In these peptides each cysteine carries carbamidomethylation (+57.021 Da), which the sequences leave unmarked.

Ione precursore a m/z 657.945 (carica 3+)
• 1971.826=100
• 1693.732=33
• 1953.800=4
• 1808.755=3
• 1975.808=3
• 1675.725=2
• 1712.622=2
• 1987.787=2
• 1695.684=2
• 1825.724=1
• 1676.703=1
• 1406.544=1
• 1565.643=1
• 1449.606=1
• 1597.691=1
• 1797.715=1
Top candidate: no reliable match

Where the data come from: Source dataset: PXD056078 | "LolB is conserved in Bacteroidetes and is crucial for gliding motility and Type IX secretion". Organism: Flavobacterium johnsoniae. The protein sample was treated with trypsin for digestion. Tandem mass spectra were obtained on timsTOF Pro.